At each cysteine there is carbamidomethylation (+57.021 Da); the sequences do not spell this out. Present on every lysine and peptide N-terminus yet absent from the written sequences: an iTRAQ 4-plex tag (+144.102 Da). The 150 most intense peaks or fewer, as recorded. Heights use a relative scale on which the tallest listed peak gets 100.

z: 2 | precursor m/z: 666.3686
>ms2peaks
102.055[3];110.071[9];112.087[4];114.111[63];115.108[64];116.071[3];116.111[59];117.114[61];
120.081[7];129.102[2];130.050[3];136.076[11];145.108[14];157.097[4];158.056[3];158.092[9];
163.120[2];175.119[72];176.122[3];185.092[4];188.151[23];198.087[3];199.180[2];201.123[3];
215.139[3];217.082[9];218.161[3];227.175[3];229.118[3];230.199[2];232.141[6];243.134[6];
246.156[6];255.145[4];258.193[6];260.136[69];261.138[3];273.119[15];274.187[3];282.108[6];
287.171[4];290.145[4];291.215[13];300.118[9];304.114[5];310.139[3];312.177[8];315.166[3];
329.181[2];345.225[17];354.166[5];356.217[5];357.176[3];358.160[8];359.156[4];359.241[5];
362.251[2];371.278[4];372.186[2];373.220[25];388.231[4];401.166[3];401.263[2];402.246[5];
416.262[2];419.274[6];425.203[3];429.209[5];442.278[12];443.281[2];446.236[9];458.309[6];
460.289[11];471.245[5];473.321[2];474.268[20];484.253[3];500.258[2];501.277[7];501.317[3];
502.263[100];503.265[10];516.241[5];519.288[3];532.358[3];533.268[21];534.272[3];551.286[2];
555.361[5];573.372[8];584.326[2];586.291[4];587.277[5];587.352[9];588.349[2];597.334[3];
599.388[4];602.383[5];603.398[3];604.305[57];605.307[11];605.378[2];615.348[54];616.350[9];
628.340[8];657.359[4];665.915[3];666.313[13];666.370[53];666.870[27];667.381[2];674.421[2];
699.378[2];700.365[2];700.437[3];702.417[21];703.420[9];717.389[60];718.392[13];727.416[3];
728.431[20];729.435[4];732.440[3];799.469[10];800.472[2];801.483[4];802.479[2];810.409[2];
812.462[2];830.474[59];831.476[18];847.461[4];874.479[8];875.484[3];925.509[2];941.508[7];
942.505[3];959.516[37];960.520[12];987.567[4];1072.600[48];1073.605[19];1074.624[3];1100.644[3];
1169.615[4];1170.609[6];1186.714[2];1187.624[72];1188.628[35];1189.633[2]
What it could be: {"DLELLASGVDR": "secure"}
Modifications: only the fixed ones
Molecular formula: C54[13C]3H98N15[15N]O20
Intensity explained: 71%
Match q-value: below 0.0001
Residues the ladder does not order: G8-V9
Ions assigned: 502.263: b3 | 175.119: y1 | 260.136: b1 | 115.108: reporter | 114.111: reporter | 117.114: reporter | 717.389: y7 | 830.474: y8 | 116.111: reporter | 604.305: y6 | 615.348: b4 | 666.370: parent^2 | 1072.600: y10 | 959.516: y9 | 666.870: parent^2 isotope | 373.220: b2 | 533.268: y5 | 728.431: b5 | 474.268: a3 | 1073.605: y10 isotope | 831.476: y8 isotope | 345.225: a2 | 273.119: y2-17 | 145.108: cleaved tag | 718.392: y7 isotope | 960.520: y9 isotope | 605.307: y6 isotope | 503.265: b3 isotope | 799.469: b6 | 616.350: b4 isotope | 446.236: y4 | 587.352: a4 | 158.092: y1-17 | 941.508: y9-18 | 232.141: a1 | 243.134: internal-LE | 516.241: y5-17 | 356.217: internal-LEL | 429.209: y4-17 | 587.277: y6-17 | 657.359: parent-18^2 | 586.291: y6-18 | 290.145: y2 | 112.087: R-17 immonium | 359.156: internal-SGVD | 157.097: internal-GV | 729.435: b5 isotope | 261.138: b1 isotope | 597.334: b4-18 | 215.139: internal-LE-28 | 534.272: y5 isotope | 176.122: y1 isotope | 484.253: b3-18 | 942.505: y9-18 isotope | 227.175: internal-LL | 102.055: E immonium | 315.166: internal-ASGV | 700.437: a5 | 372.186: y3-17 | 700.365: y7-17 | 800.472: b6 isotope | 699.378: y7-18 | 925.509: b8-18 | 199.180: internal-LL-28 | 129.102: internal-GV-28 | 329.181: internal-LASG | 812.462: y8-18

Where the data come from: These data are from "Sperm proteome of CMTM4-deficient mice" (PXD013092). Species sampled: Mus musculus. Conditions of this sample: material: sperm; itraq mix: Cmtm4 knockout and wild type. The protease used was trypsin. Source instrument: Q Exactive.